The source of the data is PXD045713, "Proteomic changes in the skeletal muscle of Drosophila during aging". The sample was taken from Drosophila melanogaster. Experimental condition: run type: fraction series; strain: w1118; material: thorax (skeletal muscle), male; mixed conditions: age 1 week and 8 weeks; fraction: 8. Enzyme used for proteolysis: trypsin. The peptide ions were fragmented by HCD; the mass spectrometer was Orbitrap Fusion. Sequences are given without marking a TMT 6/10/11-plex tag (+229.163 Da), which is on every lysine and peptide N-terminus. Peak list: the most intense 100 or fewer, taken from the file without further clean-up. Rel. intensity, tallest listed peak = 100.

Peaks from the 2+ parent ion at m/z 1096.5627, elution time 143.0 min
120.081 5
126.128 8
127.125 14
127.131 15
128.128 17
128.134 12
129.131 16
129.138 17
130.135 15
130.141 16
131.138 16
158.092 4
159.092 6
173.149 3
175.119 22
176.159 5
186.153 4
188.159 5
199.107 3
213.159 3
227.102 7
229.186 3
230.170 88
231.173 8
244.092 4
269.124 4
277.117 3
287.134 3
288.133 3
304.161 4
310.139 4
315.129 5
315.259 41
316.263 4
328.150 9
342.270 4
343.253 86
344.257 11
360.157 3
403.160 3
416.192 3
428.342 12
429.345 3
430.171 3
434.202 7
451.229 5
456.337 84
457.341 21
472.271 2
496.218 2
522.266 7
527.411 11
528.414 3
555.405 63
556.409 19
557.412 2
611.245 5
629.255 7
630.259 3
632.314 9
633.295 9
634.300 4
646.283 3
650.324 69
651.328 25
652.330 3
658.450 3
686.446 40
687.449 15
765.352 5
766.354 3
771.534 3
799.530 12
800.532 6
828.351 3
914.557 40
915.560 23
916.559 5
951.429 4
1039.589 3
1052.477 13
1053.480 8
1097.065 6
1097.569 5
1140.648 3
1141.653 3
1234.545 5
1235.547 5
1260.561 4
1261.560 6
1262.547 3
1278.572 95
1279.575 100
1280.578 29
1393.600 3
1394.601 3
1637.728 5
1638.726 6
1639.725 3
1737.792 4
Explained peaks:
175.119  y1
304.161  y2
451.229  y3
522.266  y4
650.324  y5
765.352  y6
951.429  y7
1052.477  y8
1278.572  y10
1393.600  y11
1637.728  y13
343.253  b1
456.337  b2
555.405  b3
686.446  b4
799.530  b5
914.557  b6
1140.648  b8
158.092  y1-NH3
287.134  y2-NH3
434.202  y3-NH3
632.314  y5-H2O
633.295  y5-NH3
1260.561  y10-H2O
315.259  a1
428.342  a2
527.411  a3
658.450  a4
771.534  a5
199.107  internal PE-CO
213.159  internal LV
227.102  internal PE
244.092  internal DQ
277.117  internal FE
288.133  internal TW
310.139  internal PET-H2O
315.129  internal DQA
328.150  internal PET
360.157  internal MID
403.160  internal TWD
430.171  internal WDQ
629.255  internal PETWD
120.081  imm F
159.092  imm W
230.170  whole tag
126.128  reporter
127.125  reporter
127.131  reporter
128.128  reporter
128.134  reporter
129.131  reporter
129.138  reporter
130.135  reporter
130.141  reporter
131.138  reporter
231.173  whole tag isotope
316.263  a1 isotope
344.257  b1 isotope
429.345  a2 isotope
457.341  b2 isotope
528.414  a3 isotope
556.409  b3 isotope
557.412  b3 2nd isotope
630.259  internal PETWD isotope
634.300  y5-NH3 isotope
651.328  y5 isotope
652.330  y5 2nd isotope
687.449  b4 isotope
766.354  y6 isotope
800.532  b5 isotope
915.560  b6 isotope
916.559  b6 2nd isotope
1053.480  y8 isotope
1141.653  b8 isotope
1261.560  y10-H2O isotope
1279.575  y10 isotope
1280.578  y10 2nd isotope
1394.601  y11 isotope
1638.726  y13 isotope
1639.725  y13 2nd isotope
Candidates, best first:
  LLVMIDPETWDQAFER, probability 0.99
Calculated monoisotopic mass: 2191.1186 Da
Mass error: -3.5 ppm
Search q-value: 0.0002
Observed mass: 2191.111 Da
Order not fixed by the main ion series: P7-E8